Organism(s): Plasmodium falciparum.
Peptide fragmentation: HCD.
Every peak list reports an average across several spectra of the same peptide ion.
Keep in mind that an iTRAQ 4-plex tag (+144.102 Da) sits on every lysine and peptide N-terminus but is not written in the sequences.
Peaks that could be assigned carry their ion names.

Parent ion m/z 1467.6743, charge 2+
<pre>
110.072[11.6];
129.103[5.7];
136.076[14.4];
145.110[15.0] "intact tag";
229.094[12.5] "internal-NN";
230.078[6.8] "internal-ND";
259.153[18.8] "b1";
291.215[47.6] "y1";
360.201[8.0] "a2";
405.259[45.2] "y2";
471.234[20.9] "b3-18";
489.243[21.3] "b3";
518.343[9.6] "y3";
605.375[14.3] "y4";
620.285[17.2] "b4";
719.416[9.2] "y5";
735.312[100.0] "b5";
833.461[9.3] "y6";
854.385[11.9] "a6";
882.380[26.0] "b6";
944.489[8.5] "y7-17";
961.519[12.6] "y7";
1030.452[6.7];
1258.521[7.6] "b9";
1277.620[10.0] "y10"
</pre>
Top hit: NETMDFFNDGAASISNDQNNSINK (0.99)
Chemical formula: C116[13C]6H188N34[15N]2O46S